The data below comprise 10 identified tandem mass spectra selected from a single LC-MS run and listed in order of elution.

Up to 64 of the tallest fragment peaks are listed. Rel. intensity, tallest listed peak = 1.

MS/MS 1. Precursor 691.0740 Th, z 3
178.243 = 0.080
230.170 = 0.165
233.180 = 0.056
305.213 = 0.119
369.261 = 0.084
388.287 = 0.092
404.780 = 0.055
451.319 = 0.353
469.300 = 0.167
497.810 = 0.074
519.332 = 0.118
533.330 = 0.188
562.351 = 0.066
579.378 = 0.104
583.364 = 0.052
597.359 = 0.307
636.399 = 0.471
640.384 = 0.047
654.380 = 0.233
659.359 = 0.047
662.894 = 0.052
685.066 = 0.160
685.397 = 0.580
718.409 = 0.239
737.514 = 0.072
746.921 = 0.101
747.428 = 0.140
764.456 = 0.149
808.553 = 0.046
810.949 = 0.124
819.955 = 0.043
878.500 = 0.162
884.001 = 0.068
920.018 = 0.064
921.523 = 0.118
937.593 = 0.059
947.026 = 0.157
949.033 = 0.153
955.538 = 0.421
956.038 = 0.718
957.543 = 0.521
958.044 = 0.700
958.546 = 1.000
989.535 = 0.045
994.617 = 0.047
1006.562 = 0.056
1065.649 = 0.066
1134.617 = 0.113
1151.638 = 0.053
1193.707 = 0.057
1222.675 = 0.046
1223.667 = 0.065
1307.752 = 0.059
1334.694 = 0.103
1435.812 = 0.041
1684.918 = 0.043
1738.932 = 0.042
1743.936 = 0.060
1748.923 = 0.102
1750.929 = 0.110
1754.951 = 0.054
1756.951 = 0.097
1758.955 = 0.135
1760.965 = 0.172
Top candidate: [TMTpro]-K[TMTpro]AEGAQNQGQK[TMTpro]
Confidence: very strong
Fragment assignments:
y1 +K[TMTpro]: 451.319
y2 +Q: 579.378
y3 +G: 636.399
y4 +Q: 764.456
y5 +N: 878.500
y6 +Q: 1006.562
y8 +GA: 1134.617
y10 +AE: 1334.694
b1 +[TMTpro]-K[TMTpro]: 737.514
b1^2: 369.261
b2 +A: 808.553
b2^2: 404.780
b3 +E: 937.593
b3^2: 469.300
b4 +G: 994.617
b4^2: 497.810
b5 +A: 1065.649
b5^2: 533.330
b6 +Q: 1193.707
b6^2: 597.359
b7 +N: 1307.752
b7^2: 654.380
b8 +Q: 1435.812
b8^2: 718.409
b9^2 +G: 746.921
b10^2 +Q: 810.949
y2-17: 562.351
y4-17: 747.428
y6-17: 989.535
parent-18^3: 685.066
parent-17^3: 685.397
whole tag: 305.213

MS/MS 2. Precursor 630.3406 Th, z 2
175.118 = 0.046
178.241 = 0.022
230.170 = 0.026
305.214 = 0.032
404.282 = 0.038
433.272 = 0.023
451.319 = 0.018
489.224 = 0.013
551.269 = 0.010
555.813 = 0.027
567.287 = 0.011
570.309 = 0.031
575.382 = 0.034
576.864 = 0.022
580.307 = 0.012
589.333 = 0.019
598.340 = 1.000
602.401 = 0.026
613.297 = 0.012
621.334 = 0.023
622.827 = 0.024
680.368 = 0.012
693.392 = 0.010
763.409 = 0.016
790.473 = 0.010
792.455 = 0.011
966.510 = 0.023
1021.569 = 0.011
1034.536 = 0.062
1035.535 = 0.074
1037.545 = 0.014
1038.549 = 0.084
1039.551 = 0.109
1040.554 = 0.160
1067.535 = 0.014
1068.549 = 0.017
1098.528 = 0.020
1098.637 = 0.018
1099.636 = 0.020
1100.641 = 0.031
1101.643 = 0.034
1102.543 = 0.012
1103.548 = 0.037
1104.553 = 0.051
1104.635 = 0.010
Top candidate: [TMTpro]-QM[Oxidation]IYSAAR
Confidence: strong
Fragment assignments:
y1 +R: 175.118
y5: 567.287
y6 +I: 680.368
b1 +[TMTpro]-Q: 433.272
b2 +M[Oxidation]: 580.307
b3 +I: 693.392
y7-64: 763.409
b4-64: 792.455
parent-64^2: 598.340
parent-18^2: 621.334
whole tag: 305.214

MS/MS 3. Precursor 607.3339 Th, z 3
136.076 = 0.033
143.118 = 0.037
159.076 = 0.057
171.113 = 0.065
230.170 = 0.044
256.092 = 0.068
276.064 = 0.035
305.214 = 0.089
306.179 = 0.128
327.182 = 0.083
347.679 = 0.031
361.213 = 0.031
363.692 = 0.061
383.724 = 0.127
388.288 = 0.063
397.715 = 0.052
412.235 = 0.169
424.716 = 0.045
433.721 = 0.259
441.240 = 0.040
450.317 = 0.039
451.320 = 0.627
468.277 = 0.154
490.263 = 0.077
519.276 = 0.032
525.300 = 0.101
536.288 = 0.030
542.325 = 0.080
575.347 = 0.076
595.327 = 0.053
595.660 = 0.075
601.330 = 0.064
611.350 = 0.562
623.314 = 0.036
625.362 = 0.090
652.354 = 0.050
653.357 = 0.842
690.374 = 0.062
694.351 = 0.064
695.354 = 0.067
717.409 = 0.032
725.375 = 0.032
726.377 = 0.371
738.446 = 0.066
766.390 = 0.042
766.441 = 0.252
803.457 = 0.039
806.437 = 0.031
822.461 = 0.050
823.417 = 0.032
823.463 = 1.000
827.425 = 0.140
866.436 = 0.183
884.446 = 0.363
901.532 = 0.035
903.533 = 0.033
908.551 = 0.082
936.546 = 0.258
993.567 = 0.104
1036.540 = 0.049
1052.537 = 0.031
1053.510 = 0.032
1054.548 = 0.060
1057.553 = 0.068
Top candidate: [TMTpro]-YGQLGLGTDC[Carbamidomethyl]K[TMTpro]
Confidence: very strong
Fragment assignments:
y1 +K[TMTpro]: 451.320
y2 +C[Carbamidomethyl]: 611.350
y2^2: 306.179
y3 +D: 726.377
y3^2: 363.692
y4 +T: 827.425
y5 +G: 884.446
y7 +GL: 1054.548
b1 +[TMTpro]-Y: 468.277
b2 +G: 525.300
b3 +Q: 653.357
b4 +L: 766.441
b5 +G: 823.463
b6 +L: 936.546
b7 +G: 993.567
y5-18: 866.436
y5-18^2: 433.721
y6-18^2: 490.263
y7-18: 1036.540
b5-17: 806.437
a3: 625.362
a4: 738.446
a6: 908.551
parent-18^3: 601.330
internal-LG-28: 143.118
internal-GT: 159.076
internal-LG: 171.113
internal-DC[Carbamidomethyl]: 276.064
Imm-Y: 136.076
whole tag: 305.214

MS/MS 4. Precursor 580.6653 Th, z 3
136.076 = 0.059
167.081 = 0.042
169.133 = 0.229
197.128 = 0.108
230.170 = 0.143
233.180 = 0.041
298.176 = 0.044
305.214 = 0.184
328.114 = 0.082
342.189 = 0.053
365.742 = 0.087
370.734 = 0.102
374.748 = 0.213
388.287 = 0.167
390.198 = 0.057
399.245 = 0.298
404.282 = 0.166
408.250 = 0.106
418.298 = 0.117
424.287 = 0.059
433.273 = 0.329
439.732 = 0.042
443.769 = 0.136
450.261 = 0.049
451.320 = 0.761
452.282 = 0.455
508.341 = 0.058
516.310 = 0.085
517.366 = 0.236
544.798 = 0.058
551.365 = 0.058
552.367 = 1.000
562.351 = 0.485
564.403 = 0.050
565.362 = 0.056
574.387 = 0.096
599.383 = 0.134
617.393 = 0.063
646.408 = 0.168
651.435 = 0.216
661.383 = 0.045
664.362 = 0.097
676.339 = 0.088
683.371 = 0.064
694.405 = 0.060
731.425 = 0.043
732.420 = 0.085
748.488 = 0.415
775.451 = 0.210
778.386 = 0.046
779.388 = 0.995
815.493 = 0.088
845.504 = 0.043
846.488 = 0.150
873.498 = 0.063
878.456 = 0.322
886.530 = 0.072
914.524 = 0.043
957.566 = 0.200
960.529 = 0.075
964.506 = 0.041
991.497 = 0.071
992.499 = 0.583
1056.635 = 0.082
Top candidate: [TMTpro]-FPDDVNPVTK[TMTpro]
Confidence: very strong
Fragment assignments:
y1 +K[TMTpro]: 451.320
y2 +T: 552.367
y3 +V: 651.435
y4 +P: 748.488
y4^2: 374.748
b1 +[TMTpro]-F: 452.282
b3 +PD: 664.362
b4 +D: 779.388
b5 +V: 878.456
b6 +N: 992.499
y4-18^2: 365.742
y5-17: 845.504
a1: 424.287
a6: 964.506
internal-PV-28: 169.133
internal-PV: 197.128
internal-PVT: 298.176
internal-PDD: 328.114
whole tag: 305.214

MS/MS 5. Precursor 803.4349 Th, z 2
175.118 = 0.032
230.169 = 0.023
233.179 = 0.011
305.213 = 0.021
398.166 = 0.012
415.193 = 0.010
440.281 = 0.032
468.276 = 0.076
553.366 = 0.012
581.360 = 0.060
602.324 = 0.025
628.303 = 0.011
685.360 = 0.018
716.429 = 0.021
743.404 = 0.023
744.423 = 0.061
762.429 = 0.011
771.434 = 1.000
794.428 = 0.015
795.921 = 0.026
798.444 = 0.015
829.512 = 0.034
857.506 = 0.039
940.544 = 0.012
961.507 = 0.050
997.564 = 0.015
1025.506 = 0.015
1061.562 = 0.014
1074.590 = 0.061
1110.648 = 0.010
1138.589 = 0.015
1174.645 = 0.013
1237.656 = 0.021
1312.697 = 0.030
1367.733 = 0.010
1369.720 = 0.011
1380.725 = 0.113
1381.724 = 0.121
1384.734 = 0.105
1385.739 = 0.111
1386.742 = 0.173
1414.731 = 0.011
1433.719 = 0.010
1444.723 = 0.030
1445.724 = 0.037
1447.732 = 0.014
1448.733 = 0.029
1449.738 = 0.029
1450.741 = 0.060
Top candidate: [TMTpro]-YIYIM[Oxidation]GIQER
Confidence: very strong
Fragment assignments:
y1 +R: 175.118
y5: 602.324
y8 +YIM[Oxidation]: 1025.506
y9 +I: 1138.589
b1 +[TMTpro]-Y: 468.276
b2 +I: 581.360
b3 +Y: 744.423
b4 +I: 857.506
b6 +M[Oxidation]G: 1061.562
b7 +I: 1174.645
y3-17: 415.193
y6-64: 685.360
y7-64: 798.444
y8-64: 961.507
y9-64: 1074.590
b5-64: 940.544
b6-64: 997.564
b7-64: 1110.648
b9-17: 1414.731
a1: 440.281
a2: 553.366
a3: 716.429
a4: 829.512
parent-64^2: 771.434
parent-18^2: 794.428
whole tag: 305.213

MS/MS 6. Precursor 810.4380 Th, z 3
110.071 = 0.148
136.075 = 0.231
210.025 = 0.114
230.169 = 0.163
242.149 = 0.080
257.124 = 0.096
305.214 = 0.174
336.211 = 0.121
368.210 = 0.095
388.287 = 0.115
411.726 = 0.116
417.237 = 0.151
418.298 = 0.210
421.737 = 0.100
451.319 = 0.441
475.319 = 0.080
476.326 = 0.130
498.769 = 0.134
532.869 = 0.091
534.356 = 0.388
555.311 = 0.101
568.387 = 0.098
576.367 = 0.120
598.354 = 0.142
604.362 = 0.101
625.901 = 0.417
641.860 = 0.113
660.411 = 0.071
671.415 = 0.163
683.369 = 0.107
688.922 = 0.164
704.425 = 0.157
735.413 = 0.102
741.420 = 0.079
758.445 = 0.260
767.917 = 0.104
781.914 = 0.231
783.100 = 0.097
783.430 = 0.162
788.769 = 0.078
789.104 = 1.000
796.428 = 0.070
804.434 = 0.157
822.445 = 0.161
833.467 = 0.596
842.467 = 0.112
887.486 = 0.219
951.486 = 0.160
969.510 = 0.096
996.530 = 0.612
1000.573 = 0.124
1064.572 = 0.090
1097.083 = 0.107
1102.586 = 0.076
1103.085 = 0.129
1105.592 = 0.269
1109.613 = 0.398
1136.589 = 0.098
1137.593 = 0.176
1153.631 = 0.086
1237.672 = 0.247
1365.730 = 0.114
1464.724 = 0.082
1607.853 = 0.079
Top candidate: [TMTpro]-LGTQEYLQQLESHM[Oxidation]K[TMTpro]
Confidence: very strong
Fragment assignments:
y1 +K[TMTpro]: 451.319
y2 +M[Oxidation]: 598.354
y3 +H: 735.413
y3^2: 368.210
y4 +S: 822.445
y4^2: 411.726
y5 +E: 951.486
y6 +L: 1064.572
b1 +[TMTpro]-L: 418.298
b2 +G: 475.319
b3 +T: 576.367
b4 +Q: 704.425
b5 +E: 833.467
b6 +Y: 996.530
b7 +L: 1109.613
b8 +Q: 1237.672
b9 +Q: 1365.730
b11 +LE: 1607.853
y2-64: 534.356
y3-64: 671.415
y3-64^2: 336.211
y4-64: 758.445
y5-64: 887.486
y6-64: 1000.573
parent-64^3: 789.104
parent-18^3: 804.434
Imm-H: 110.071
Imm-Y: 136.075
whole tag: 305.214

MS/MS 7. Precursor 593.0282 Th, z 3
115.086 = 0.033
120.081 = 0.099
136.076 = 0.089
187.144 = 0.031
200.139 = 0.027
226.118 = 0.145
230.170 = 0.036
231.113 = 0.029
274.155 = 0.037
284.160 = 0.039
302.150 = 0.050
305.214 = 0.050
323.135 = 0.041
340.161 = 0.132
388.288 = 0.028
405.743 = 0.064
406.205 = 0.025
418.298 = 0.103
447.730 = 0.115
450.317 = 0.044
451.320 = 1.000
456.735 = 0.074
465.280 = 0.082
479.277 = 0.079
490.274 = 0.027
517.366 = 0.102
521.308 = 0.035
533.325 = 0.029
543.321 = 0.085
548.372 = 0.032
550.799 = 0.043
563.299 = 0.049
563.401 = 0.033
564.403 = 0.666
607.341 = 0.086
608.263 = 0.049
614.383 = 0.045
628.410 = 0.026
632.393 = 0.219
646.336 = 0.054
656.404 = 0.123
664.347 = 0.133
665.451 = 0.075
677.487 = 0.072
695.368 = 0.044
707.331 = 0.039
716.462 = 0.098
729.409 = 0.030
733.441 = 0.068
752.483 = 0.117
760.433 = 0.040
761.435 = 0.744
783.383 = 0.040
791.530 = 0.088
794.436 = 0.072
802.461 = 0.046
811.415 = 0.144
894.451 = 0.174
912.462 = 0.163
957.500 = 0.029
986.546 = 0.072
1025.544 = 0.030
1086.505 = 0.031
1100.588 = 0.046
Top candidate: [TMTpro]-EDLPVGANILK[TMTpro]
Confidence: strong
Fragment assignments:
y1 +K[TMTpro]: 451.320
y2 +L: 564.403
y3 +I: 677.487
y4 +N: 791.530
b7: 986.546
b8 +N: 1100.588
whole tag: 305.214
Likely interfering peptide: [TMTpro]-EETFTLSTIK[TMTpro] (3+, m/z 593.01): b2 563.299, b3 664.347, y3 665.451, y4 752.483, b4 811.415, b5 912.462, b6 1025.544

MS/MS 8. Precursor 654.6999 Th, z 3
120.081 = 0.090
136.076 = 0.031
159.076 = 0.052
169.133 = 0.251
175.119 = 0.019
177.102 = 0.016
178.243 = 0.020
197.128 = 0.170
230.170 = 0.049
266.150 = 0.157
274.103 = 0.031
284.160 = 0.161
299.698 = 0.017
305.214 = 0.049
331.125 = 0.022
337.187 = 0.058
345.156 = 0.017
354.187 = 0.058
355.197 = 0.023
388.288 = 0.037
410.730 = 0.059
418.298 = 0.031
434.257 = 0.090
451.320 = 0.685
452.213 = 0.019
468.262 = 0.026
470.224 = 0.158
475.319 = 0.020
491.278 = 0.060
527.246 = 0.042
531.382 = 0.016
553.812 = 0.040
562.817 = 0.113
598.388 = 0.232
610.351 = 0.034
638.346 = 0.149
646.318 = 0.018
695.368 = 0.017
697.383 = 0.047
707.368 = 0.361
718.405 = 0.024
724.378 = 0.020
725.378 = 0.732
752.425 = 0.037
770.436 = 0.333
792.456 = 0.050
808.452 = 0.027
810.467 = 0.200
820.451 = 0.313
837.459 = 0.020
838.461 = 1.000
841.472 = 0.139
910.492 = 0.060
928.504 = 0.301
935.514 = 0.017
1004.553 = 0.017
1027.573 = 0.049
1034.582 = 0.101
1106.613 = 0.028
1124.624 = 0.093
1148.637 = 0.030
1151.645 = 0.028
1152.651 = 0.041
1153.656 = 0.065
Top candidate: [TMTpro]-EGFSIPVSADGFK[TMTpro]
Confidence: very strong
Fragment assignments:
y1 +K[TMTpro]: 451.320
y2 +F: 598.388
y2^2: 299.698
y4 +DG: 770.436
y5 +A: 841.472
y6 +S: 928.504
y7 +V: 1027.573
y8 +P: 1124.624
y8^2: 562.817
b1 +[TMTpro]-E: 434.257
b2 +G: 491.278
b3 +F: 638.346
b4 +S: 725.378
b5 +I: 838.461
b6 +P: 935.514
b7 +V: 1034.582
y4-18: 752.425
y6-18: 910.492
y8-18: 1106.613
y8-18^2: 553.812
b4-18: 707.368
b5-18: 820.451
a3: 610.351
a4: 697.383
a5: 810.467
internal-SA: 159.076
internal-PV-28: 169.133
internal-PV: 197.128
internal-PVS-18: 266.150
internal-SAD: 274.103
internal-PVS: 284.160
internal-SADG: 331.125
internal-PVSA: 355.197
internal-PVSAD: 470.224
internal-PVSADG: 527.246
Imm-F: 120.081
whole tag: 305.214

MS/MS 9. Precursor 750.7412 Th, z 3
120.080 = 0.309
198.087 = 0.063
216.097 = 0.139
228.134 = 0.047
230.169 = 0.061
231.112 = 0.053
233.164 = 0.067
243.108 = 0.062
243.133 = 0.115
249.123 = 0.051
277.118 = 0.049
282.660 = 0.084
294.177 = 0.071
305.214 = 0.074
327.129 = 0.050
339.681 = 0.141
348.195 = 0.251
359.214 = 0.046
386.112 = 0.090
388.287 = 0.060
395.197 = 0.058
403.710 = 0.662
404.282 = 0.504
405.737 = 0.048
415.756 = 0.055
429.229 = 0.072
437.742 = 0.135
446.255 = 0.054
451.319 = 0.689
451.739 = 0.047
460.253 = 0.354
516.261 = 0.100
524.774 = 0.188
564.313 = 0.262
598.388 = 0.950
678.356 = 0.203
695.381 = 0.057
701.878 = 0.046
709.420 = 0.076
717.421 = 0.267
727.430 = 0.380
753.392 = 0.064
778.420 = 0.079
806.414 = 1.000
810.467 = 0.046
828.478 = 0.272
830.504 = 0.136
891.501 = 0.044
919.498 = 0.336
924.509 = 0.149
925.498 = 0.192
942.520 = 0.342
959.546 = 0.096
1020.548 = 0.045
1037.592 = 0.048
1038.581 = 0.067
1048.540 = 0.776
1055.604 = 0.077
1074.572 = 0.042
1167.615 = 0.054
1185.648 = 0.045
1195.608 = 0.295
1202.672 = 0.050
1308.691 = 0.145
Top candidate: [TMTpro]-VC[Carbamidomethyl]NQIEFLNTEFK[TMTpro]
Confidence: very strong
Fragment assignments:
y1 +K[TMTpro]: 451.319
y2 +F: 598.388
y3 +E: 727.430
y4 +T: 828.478
y5 +N: 942.520
y6 +L: 1055.604
y7 +F: 1202.672
b1 +[TMTpro]-V: 404.282
b2 +C[Carbamidomethyl]: 564.313
b3 +N: 678.356
b4 +Q: 806.414
b5 +I: 919.498
b6 +E: 1048.540
b7 +F: 1195.608
b8 +L: 1308.691
y3-18: 709.420
y4-18: 810.467
y4-18^2: 405.737
y5-18: 924.509
y5-17: 925.498
y6-18: 1037.592
y6-17: 1038.581
y7-17: 1185.648
y10-17^2: 778.420
a5: 891.501
a6: 1020.548
a7: 1167.615
internal-NT-18: 198.087
internal-NT: 216.097
internal-LN: 228.134
internal-NQ: 243.108
internal-IE: 243.133
internal-EF-28: 249.123
internal-EF: 277.118
Imm-F: 120.080
whole tag: 305.214

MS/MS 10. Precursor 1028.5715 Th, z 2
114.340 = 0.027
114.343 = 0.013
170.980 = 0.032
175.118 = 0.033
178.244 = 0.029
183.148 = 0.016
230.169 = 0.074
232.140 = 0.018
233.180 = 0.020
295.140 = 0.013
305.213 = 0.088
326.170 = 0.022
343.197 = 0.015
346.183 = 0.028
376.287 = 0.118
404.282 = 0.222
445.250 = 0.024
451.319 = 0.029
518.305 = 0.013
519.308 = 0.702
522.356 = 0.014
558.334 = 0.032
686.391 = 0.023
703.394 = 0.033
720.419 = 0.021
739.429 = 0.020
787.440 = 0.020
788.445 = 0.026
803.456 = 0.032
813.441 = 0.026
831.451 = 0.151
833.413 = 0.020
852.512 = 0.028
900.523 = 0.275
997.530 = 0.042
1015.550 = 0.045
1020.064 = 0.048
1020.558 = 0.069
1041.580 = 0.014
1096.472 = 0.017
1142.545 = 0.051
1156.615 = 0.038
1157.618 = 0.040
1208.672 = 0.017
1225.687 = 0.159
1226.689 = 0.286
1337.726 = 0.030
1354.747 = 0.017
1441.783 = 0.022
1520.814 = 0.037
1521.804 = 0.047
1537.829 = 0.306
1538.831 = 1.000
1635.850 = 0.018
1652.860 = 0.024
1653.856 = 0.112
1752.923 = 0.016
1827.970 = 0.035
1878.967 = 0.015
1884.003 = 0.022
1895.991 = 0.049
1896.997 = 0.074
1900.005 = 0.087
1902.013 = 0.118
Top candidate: [TMTpro]-VDPSQPIDLTQLVNGR
Confidence: very strong
Fragment assignments:
y1 +R: 175.118
y2 +G: 232.140
y3 +N: 346.183
y4 +V: 445.250
y5 +L: 558.334
y6 +Q: 686.391
y7 +T: 787.440
y8 +L: 900.523
y9 +D: 1015.550
y11 +PI: 1225.687
y14 +PSQ: 1537.829
y15 +D: 1652.860
b1 +[TMTpro]-V: 404.282
b2 +D: 519.308
b4 +PS: 703.394
b5 +Q: 831.451
b7 +PI: 1041.580
b8 +D: 1156.615
y14-17: 1520.814
b5-18: 813.441
a1: 376.287
a5: 803.456
parent-17^2: 1020.064
internal-PID: 326.170
internal-LTQ: 343.197
whole tag: 305.213
parent-17^2 M+1: 1020.558
b8 M+1: 1157.618

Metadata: The analysed material came from Homo sapiens. Conditions of this sample: strain: GSC456; material: glioblastoma stem cells; health: glioblastoma; fraction: 04. Proteins were proteolysed with trypsin. Measured on Orbitrap Fusion Lumos (HCD).